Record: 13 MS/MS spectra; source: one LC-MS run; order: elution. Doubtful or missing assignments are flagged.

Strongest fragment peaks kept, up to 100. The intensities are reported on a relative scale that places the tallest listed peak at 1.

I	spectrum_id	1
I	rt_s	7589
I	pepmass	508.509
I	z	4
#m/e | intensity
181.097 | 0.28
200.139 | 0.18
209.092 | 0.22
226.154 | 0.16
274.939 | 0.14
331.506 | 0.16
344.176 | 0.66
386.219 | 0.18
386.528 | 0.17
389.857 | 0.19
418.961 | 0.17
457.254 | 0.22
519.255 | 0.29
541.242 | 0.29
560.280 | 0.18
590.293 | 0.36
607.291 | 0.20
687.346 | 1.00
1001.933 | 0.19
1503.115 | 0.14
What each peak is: [(519.26, "y4+"), (590.29, "y5+"), (687.35, "y6+"), (344.18, "y6++"), (386.22, "b3+"), (457.25, "b4+"), (607.29, "b10-NH3++"), (541.24, "int. PAGWE")]
Rank 1: KWAATDKDWQLPAGWEK selected as M+1
Confidence: 0.90
Alternatives: none close
Modifications: none
Backbone bonds with an ion: 5 of 16
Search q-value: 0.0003

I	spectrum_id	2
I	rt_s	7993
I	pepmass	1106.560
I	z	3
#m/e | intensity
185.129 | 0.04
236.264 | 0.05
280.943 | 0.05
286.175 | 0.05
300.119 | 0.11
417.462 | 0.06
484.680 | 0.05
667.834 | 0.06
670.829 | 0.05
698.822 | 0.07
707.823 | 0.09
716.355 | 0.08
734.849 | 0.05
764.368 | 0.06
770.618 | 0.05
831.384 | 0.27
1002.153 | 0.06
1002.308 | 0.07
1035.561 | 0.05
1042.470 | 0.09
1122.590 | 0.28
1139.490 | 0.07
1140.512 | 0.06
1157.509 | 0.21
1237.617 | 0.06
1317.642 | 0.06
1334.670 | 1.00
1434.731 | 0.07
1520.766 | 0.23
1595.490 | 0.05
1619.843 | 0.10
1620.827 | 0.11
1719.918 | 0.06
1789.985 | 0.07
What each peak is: [(1035.56, "y10+"), (1122.59, "y11+"), (1237.62, "y12+"), (1334.67, "y13+"), (667.83, "y13++"), (1520.77, "y15+"), (1619.84, "y16+"), (716.36, "b6+"), (831.38, "b7+"), (1042.47, "b9+"), (1157.51, "b10+"), (707.82, "b12++"), (764.37, "b13++"), (1317.64, "y13-NH3+"), (1434.73, "y27-H2O++"), (300.12, "b3-H2O+"), (1139.49, "b10-H2O+"), (698.82, "b12-H2O++"), (185.13, "int. LA"), (286.18, "int. VVS")]
Rank 1: ESTIERDPNDKELAVVSVPDSSNTAALGFVR selected as M+1
Confidence: 0.90
Alternatives: none close
Modifications: none
Backbone bonds with an ion: 12 of 30
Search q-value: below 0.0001

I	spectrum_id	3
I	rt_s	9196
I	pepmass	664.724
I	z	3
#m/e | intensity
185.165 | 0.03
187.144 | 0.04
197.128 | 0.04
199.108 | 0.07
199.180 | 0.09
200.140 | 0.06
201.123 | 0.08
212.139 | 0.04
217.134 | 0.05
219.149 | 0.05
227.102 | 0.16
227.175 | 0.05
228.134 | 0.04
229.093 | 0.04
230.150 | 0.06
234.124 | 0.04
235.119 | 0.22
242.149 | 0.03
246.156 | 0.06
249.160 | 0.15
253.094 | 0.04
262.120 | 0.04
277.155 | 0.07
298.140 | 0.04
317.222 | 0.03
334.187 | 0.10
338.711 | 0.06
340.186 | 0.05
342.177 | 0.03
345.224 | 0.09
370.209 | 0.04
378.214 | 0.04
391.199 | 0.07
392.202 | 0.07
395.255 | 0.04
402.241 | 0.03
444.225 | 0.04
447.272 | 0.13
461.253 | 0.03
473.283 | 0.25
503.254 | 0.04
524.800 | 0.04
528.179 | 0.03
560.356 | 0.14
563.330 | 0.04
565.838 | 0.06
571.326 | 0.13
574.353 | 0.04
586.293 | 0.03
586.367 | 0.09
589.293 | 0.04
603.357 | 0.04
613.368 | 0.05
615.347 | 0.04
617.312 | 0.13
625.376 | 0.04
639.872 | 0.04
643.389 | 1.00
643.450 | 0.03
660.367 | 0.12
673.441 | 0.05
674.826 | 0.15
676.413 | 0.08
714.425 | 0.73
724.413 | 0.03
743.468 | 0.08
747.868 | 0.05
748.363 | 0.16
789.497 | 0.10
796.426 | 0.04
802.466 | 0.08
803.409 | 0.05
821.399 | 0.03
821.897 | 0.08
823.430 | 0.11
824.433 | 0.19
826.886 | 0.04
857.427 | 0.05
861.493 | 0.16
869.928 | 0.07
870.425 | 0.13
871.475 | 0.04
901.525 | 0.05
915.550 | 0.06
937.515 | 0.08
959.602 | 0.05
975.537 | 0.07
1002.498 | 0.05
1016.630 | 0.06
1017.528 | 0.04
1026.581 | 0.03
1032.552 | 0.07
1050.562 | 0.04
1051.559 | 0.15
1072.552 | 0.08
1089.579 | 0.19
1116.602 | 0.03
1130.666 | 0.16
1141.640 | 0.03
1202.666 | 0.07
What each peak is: [(246.16, "y2+"), (345.22, "y3+"), (473.28, "y4+"), (586.37, "y5+"), (643.39, "y6+"), (714.43, "y7+"), (861.49, "y8+"), (975.54, "y9+"), (1032.55, "y10+"), (1089.58, "y11+"), (1202.67, "y12+"), (230.15, "b2+"), (563.33, "b5+"), (676.41, "b6+"), (338.71, "b6++"), (789.50, "b7+"), (395.26, "b7++"), (959.60, "b9+"), (1016.63, "b10+"), (1130.67, "b11+"), (565.84, "b11++"), (1072.55, "y11-NH3+"), (212.14, "b2-H2O+"), (199.18, "int. LI-CO"), (200.14, "int. QV-CO"), (227.18, "int. LI"), (228.13, "int. QV"), (229.09, "int. GGN"), (234.12, "int. NF-CO"), (235.12, "int. PH"), (242.15, "int. LQ"), (262.12, "int. NF"), (334.19, "int. PHV"), (342.18, "int. LGGN"), (370.21, "int. AGLQ"), (447.27, "int. PHVL"), (560.36, "int. PHVLI"), (673.44, "int. PHVLIL")]
Rank 1: TKPHVLILGGNFAGLQVAR selected as M+1
Confidence: 0.99
Alternatives: none close
Modifications: none
Backbone bonds with an ion: 14 of 18
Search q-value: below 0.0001

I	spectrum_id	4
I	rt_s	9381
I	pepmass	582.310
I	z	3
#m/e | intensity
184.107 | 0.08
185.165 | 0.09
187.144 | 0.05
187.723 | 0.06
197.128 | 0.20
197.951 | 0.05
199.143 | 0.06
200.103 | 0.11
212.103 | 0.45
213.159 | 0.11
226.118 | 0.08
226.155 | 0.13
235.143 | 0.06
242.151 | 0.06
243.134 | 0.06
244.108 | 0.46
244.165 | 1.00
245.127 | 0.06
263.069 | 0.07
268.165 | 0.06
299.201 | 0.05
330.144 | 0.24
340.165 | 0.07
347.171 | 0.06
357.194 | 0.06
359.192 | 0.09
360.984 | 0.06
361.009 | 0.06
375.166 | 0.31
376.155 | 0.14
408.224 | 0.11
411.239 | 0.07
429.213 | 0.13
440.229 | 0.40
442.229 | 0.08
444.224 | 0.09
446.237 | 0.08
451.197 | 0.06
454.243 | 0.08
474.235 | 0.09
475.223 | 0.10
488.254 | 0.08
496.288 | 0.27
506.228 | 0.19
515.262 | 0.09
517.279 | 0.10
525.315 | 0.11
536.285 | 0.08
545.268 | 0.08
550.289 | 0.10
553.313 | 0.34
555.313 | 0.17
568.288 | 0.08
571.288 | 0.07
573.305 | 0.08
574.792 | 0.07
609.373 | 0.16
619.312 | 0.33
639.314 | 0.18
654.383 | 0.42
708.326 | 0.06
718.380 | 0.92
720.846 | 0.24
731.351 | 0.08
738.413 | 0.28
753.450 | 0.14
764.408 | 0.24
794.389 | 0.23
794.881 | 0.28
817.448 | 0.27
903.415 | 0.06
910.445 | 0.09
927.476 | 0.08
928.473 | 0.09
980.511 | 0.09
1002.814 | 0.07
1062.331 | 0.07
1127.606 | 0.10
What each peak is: [(244.17, "y2+"), (359.19, "y3+"), (506.23, "y4+"), (619.31, "y5+"), (718.38, "y6+"), (817.45, "y7+"), (980.51, "y8+"), (244.11, "b2+"), (357.19, "b3+"), (454.24, "b4+"), (553.31, "b5+"), (764.41, "b7+"), (927.48, "b8+"), (226.16, "y2-H2O+"), (442.23, "y4-CH4SO+"), (555.31, "y5-CH4SO+"), (654.38, "y6-CH4SO+"), (753.45, "y7-CH4SO+"), (1127.61, "y10-CH4SO+"), (910.45, "b8-NH3+"), (525.32, "a5+"), (268.17, "int. GIP"), (375.17, "int. PNY"), (376.16, "int. IM[Oxidation]D"), (408.22, "int. PVPN"), (474.24, "int. VPNY"), (475.22, "int. VIM[Oxidation]D"), (571.29, "int. PVPNY"), (573.31, "int. PNYVV"), (928.47, "b8+ M+1")]
Rank 1: WGIPVPNYVVIM[Oxidation]DPK selected as M+1
Confidence: 0.99
Alternatives: none close
Modifications: oxidation on M12
Backbone bonds with an ion: 11 of 14
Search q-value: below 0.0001

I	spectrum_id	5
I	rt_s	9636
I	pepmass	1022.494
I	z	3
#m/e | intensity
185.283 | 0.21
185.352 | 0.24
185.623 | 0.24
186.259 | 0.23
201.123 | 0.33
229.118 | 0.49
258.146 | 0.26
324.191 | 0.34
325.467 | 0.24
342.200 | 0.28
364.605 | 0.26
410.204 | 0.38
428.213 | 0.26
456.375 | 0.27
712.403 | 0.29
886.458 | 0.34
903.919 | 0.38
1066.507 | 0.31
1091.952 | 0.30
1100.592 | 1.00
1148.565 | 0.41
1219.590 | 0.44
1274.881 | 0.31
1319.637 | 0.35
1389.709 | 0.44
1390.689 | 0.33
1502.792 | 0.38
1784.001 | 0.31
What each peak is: [(1100.59, "y10+"), (1389.71, "y13+"), (229.12, "b2+"), (342.20, "b3+"), (324.19, "b3-H2O+"), (201.12, "a2+"), (428.21, "int. AQDL")]
Rank 1: EVIAFPMN[Deamidated]QSAQDLMM[Oxidation]AAPSEVTAQQLK
Confidence: 0.30
Alternatives: EVIAFPMNQSAQDLMM[Oxidation]AAPSEVTAQQLK selected as M+1, probability 0.10; EVIAFPMNQSAQ[Deamidated]DLMM[Oxidation]AAPSEVTAQQLK, probability 0.10; EVIAFPMNQ[Deamidated]SAQDLMM[Oxidation]AAPSEVTAQQLK, probability 0.10
The extra dalton could be deamidation or an isotope peak.

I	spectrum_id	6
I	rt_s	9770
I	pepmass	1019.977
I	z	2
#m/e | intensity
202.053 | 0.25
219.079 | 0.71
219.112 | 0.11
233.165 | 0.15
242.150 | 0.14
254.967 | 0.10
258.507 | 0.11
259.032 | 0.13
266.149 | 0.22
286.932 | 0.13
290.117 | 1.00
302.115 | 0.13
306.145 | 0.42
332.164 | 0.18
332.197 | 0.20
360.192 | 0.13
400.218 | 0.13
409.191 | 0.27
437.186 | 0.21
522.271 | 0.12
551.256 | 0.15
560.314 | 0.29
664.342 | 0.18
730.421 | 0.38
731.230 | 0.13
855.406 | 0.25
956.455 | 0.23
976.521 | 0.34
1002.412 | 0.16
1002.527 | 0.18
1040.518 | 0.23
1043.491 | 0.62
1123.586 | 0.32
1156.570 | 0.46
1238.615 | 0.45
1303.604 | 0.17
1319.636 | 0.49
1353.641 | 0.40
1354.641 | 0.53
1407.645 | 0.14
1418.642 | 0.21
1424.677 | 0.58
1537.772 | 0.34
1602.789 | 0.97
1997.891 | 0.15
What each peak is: [(855.41, "y8+"), (956.46, "y9+"), (1043.49, "y10+"), (1156.57, "y11+"), (1319.64, "y12+"), (1602.79, "y15+"), (306.15, "b3+"), (437.19, "b4+"), (409.19, "a4+")]
Rank 1: SAFMPSVYLSTGFGNSAFR
Confidence: 0.90
Alternatives: none close
Modifications: none
Backbone bonds with an ion: 7 of 18
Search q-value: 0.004

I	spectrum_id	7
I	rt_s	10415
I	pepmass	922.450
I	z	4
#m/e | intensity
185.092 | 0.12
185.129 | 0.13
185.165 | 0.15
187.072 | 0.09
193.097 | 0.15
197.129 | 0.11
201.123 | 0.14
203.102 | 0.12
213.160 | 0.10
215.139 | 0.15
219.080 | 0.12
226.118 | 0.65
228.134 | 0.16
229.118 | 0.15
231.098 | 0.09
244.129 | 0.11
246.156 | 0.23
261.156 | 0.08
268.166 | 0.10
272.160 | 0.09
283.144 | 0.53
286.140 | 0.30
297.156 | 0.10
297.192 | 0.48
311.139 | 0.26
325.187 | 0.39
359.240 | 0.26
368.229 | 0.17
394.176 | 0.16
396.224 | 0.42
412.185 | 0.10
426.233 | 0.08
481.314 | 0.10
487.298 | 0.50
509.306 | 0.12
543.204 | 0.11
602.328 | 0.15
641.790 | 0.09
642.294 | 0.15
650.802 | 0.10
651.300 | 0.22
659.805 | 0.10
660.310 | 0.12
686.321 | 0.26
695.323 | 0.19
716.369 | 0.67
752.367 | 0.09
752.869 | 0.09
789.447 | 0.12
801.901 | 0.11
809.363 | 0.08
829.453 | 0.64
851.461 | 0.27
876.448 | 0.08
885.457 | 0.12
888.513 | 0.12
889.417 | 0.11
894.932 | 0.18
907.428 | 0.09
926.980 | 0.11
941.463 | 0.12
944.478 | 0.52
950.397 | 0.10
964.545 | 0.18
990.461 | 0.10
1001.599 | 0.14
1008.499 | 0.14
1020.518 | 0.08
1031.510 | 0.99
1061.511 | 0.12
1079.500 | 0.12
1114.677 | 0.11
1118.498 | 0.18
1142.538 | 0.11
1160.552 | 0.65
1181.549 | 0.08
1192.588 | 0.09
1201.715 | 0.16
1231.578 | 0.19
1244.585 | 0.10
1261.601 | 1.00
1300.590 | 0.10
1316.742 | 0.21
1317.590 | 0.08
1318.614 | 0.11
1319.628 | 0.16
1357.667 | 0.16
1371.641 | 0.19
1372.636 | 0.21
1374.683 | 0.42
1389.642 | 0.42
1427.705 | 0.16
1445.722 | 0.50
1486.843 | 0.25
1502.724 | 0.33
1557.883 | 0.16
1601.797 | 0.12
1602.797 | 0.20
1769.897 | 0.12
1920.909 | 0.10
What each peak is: no assignments
Rank 1: no reliable match

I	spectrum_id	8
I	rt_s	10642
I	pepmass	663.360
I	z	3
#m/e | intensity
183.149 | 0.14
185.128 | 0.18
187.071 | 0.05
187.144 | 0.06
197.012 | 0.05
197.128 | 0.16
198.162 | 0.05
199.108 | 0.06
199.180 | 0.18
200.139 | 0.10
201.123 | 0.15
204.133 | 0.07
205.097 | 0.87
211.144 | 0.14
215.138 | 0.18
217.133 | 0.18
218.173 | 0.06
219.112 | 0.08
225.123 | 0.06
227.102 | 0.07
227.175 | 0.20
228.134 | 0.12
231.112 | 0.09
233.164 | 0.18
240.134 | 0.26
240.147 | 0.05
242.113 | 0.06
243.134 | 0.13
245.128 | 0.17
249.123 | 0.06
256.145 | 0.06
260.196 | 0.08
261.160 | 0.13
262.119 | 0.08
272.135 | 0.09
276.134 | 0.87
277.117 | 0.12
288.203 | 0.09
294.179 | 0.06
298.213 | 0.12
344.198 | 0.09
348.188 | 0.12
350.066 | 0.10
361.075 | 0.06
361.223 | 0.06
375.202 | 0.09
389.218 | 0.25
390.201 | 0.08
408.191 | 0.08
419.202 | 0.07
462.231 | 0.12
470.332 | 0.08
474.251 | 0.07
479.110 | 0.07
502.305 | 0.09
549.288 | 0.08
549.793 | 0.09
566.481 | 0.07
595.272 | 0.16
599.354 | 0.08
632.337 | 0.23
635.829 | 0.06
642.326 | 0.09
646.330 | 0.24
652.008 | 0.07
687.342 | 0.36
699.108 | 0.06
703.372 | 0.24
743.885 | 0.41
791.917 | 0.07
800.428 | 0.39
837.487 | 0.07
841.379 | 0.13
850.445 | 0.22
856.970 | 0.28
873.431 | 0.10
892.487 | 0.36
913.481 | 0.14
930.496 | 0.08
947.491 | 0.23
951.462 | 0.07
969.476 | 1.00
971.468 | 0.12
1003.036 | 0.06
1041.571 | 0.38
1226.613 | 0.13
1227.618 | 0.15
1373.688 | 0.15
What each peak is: [(204.13, "y2+"), (348.19, "y4+"), (462.23, "y5+"), (632.34, "y7+"), (703.37, "y8+"), (850.45, "y9+"), (947.49, "y10+"), (474.25, "y10++"), (1226.61, "y12+"), (1373.69, "y13+"), (687.34, "y13++"), (743.89, "y14++"), (800.43, "y15++"), (856.97, "y16++"), (892.49, "y17++"), (205.10, "b2+"), (276.13, "b3+"), (389.22, "b4+"), (502.31, "b5+"), (913.48, "b8+"), (1041.57, "b9+"), (791.92, "y15-NH3++"), (361.22, "a4+"), (185.13, "int. AL"), (199.18, "int. LL-CO"), (200.14, "int. IN-CO"), (217.13, "int. PF-CO"), (219.11, "int. FA"), (227.18, "int. LL"), (228.13, "int. IN"), (233.16, "int. LF-CO"), (245.13, "int. PF"), (261.16, "int. LF"), (298.21, "int. ALL"), (1227.62, "y12+ M+1")]
Rank 1: GFALLLFEKPFAGINGSGK plus a sodium ion in place of a proton (+21.982 Da), site not determined
Confidence: 0.90
Alternatives: none close

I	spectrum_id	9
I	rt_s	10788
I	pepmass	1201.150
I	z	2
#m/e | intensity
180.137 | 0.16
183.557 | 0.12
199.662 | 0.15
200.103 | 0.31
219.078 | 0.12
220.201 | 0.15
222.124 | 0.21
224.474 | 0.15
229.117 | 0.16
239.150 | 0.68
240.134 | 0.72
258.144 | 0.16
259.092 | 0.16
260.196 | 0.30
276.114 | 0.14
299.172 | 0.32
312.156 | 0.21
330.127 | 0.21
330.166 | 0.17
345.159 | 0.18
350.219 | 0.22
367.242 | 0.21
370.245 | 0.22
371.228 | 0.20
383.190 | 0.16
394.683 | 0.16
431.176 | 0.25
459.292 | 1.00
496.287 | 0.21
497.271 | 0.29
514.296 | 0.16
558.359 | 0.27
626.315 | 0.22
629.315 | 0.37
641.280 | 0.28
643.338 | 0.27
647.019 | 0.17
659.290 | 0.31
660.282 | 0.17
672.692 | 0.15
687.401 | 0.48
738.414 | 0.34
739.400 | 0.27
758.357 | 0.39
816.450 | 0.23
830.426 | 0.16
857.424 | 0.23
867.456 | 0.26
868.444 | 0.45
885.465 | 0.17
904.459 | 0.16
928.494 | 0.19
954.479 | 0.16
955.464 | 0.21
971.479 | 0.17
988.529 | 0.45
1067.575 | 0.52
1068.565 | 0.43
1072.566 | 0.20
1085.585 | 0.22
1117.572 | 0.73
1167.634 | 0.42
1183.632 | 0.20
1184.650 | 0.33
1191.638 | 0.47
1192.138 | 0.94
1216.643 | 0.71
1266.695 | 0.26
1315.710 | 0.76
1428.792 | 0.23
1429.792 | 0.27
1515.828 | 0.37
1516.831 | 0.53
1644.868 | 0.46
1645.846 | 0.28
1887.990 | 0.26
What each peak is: [(260.20, "y2+"), (459.29, "y4+"), (558.36, "y5+"), (687.40, "y6+"), (816.45, "y7+"), (988.53, "y9+"), (1117.57, "y10+"), (1216.64, "y11+"), (1315.71, "y12+"), (1428.79, "y13+"), (1515.83, "y14+"), (1644.87, "y15+"), (1072.57, "y19++"), (514.30, "b4+"), (643.34, "b5+"), (885.47, "b7+"), (1085.59, "b9+"), (1184.65, "b10+"), (370.25, "y3-H2O+"), (371.23, "y3-NH3+"), (239.15, "b2-H2O+"), (240.13, "b2-NH3+"), (367.24, "b3-H2O+"), (496.29, "b4-H2O+"), (497.27, "b4-NH3+"), (626.32, "b5-NH3+"), (738.41, "b6-H2O+"), (739.40, "b6-NH3+"), (867.46, "b7-H2O+"), (868.44, "b7-NH3+"), (954.48, "b8-H2O+"), (955.46, "b8-NH3+"), (1067.58, "b9-H2O+"), (1068.57, "b9-NH3+"), (1167.63, "b10-NH3+"), (1266.70, "b11-NH3+"), (1191.64, "parent-H2O++"), (1192.14, "parent-NH3++"), (200.10, "int. AQ"), (229.12, "int. VE"), (258.14, "int. KE"), (259.09, "int. EE"), (299.17, "int. VAQ"), (312.16, "int. LES-H2O"), (330.13, "int. AEE"), (330.17, "int. LES"), (431.18, "int. ETAE"), (1429.79, "y13+ M+1"), (1516.83, "y14+ M+1")]
Rank 1: QKKEELESIVVETAEEVAQLK selected as M+1
Confidence: 0.99
Alternatives: none close
Modifications: none
Backbone bonds with an ion: 15 of 20
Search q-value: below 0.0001

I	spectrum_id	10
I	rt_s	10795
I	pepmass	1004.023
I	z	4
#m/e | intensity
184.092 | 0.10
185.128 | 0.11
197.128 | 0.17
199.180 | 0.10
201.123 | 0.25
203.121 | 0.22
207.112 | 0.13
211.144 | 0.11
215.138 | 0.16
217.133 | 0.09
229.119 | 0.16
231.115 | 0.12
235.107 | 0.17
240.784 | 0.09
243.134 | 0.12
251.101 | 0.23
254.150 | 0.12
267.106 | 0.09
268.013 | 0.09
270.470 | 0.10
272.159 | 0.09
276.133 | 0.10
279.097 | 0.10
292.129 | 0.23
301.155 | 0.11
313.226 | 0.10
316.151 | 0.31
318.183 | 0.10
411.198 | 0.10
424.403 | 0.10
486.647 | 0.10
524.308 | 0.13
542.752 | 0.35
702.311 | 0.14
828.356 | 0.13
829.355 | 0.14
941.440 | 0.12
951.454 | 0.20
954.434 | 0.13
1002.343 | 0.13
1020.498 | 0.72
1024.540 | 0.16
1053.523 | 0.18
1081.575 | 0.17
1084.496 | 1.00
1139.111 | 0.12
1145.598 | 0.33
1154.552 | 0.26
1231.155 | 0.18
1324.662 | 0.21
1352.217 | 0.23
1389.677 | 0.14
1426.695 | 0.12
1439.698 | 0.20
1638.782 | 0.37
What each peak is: [(702.31, "y6+"), (1084.50, "y10+"), (542.75, "y10++"), (185.13, "b2+"), (272.16, "b3+"), (954.43, "b9+"), (1053.52, "b10+"), (1154.55, "b11+"), (1324.66, "b13+"), (1439.70, "b14+"), (1638.78, "b16+"), (1024.54, "b20++"), (1145.60, "b22++"), (1020.50, "y10-CH4SO+"), (254.15, "b3-H2O+"), (316.15, "int. DTV"), (524.31, "int. PLALE")]
Rank 1: AISITDHDTVTGIDQAKPLALELGLELIPGVEM[Oxidation]SSAYK selected as M+1
Confidence: 0.70
Alternatives: AISITDHDTVTGIDQ[Deamidated]AKPLALELGLELIPGVEM[Oxidation]SSAYK, probability 0.05
The extra dalton could be deamidation or an isotope peak.

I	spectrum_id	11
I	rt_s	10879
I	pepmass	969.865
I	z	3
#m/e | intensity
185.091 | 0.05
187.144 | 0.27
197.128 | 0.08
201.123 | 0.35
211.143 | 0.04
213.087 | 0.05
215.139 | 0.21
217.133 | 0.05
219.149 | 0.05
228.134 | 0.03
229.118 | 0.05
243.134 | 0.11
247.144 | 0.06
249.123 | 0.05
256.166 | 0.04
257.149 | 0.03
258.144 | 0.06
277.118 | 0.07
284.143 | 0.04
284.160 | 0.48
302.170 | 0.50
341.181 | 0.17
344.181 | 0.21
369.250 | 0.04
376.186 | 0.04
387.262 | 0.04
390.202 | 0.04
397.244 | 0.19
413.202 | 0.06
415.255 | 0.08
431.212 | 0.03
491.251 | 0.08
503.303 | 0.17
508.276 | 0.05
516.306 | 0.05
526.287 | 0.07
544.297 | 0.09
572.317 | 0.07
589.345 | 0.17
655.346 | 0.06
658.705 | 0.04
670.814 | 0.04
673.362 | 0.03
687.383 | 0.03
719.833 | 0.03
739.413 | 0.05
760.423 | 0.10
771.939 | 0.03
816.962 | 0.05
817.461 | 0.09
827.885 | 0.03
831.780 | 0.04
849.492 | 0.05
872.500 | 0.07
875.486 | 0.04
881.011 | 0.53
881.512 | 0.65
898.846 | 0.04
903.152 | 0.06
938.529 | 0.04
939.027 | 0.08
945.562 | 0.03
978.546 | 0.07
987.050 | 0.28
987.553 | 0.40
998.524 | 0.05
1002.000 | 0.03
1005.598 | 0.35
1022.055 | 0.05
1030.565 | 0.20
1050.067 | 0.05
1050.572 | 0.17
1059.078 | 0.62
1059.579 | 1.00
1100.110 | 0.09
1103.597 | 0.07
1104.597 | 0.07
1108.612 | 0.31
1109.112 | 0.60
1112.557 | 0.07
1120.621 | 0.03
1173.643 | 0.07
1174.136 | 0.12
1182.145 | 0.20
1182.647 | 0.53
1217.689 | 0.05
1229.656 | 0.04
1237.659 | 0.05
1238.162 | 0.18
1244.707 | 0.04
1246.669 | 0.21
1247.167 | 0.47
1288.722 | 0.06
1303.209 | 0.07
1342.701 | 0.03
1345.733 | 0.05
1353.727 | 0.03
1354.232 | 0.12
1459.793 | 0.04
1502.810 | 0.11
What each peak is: [(589.35, "y5+"), (1005.60, "y8+"), (503.30, "y8++"), (1120.62, "y9+"), (760.42, "y13++"), (816.96, "y14++"), (881.01, "y15++"), (938.53, "y16++"), (987.05, "y17++"), (1030.57, "y18++"), (1059.08, "y19++"), (1108.61, "y20++"), (1182.15, "y21++"), (1246.67, "y22++"), (1303.21, "y23++"), (1353.73, "y24++"), (201.12, "b2+"), (302.17, "b3+"), (415.26, "b4+"), (544.30, "b5+"), (572.32, "y5-NH3+"), (875.49, "y7-NH3+"), (1103.60, "y9-NH3+"), (1502.81, "y13-NH3+"), (872.50, "y15-NH3++"), (978.55, "y17-NH3++"), (1022.06, "y18-NH3++"), (1050.07, "y19-H2O++"), (1050.57, "y19-NH3++"), (1173.64, "y21-NH3++"), (1237.66, "y22-H2O++"), (1238.16, "y22-NH3++"), (284.16, "b3-H2O+"), (397.24, "b4-H2O+"), (526.29, "b5-H2O+"), (387.26, "a4+"), (516.31, "a5+"), (185.09, "int. SP"), (187.14, "int. IT-CO"), (197.13, "int. IT-H2O"), (213.09, "int. PD"), (215.14, "int. IT"), (219.15, "int. FV-CO"), (228.13, "int. IN"), (229.12, "int. ID"), (243.13, "int. IE"), (247.14, "int. FV"), (249.12, "int. EF-CO"), (277.12, "int. EF"), (341.18, "int. PDK"), (344.18, "int. TIE"), (376.19, "int. EFV"), (390.20, "int. IEF"), (491.25, "int. TIEF"), (817.46, "y14++ M+1"), (881.51, "y15++ M+1"), (939.03, "y16++ M+1"), (987.55, "y17++ M+1"), (1059.58, "y19++ M+1"), (1104.60, "y9-NH3+ M+1"), (1109.11, "y20++ M+1"), (1174.14, "y21-NH3++ M+1"), (1182.65, "y21++ M+1"), (1247.17, "y22++ M+1"), (1354.23, "y24++ M+1")]
Rank 1: SITIEFVGSPDKINTAIDLFRPFGIR selected as M+1
Confidence: 0.99
Alternatives: none close
Modifications: none
Backbone bonds with an ion: 15 of 25
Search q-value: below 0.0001

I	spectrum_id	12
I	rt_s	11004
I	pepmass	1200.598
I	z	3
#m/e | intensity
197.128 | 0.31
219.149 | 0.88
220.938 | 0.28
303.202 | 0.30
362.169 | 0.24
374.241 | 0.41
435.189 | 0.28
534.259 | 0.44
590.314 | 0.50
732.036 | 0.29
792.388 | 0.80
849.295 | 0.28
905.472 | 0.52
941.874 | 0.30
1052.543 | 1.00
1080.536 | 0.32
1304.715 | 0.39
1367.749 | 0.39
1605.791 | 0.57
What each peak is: [(303.20, "y3+"), (374.24, "y4+"), (590.31, "y6+"), (792.39, "y8+"), (905.47, "y9+"), (1052.54, "y10+"), (1605.79, "y15+"), (362.17, "b3+"), (534.26, "b5+"), (219.15, "a2+"), (435.19, "int. FDTA")]
Rank 1: VFDTALKEAEQ[Deamidated]LKDEYISSEHLFIAMSEAGVK
Confidence: 0.65
Alternatives: VFDTALKEAEQLKDEYISSEHLFIAMSEAGVK selected as M+1, probability 0.25
The extra dalton could be deamidation or an isotope peak.

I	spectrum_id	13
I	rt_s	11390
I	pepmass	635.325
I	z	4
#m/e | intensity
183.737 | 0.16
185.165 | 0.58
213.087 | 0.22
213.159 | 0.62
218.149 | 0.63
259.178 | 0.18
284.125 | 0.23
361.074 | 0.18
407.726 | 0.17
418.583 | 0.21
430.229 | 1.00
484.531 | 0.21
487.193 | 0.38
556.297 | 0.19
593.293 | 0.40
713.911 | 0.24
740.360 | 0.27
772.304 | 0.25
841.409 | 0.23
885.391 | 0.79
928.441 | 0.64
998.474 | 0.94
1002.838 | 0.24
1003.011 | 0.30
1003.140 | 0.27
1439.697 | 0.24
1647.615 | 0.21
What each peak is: [(218.15, "y2+"), (430.23, "y4+"), (593.29, "y5+"), (740.36, "y6+"), (841.41, "y7+"), (928.44, "y8+"), (487.19, "b4+"), (772.30, "b7+"), (885.39, "b8+"), (998.47, "b9+"), (185.17, "int. LV-CO"), (213.09, "int. PD"), (213.16, "int. LV"), (284.13, "int. PDA")]
Rank 1: YDAHPMGILVGTLGALSTFYPDAK selected as M+1
Confidence: 0.90
Alternatives: none close
Modifications: none
Backbone bonds with an ion: 10 of 23
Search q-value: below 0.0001

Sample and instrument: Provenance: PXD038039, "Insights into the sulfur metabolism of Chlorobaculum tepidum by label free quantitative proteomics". The sample analysed here came from Chlorobaculum tepidum TLS. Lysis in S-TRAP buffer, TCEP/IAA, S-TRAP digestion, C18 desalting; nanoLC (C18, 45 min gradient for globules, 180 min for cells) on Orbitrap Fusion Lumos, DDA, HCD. Sample details: material: whole cell lysate; time: 20 hours post incubation. For digestion, trypsin was used. Fragmentation technique: HCD.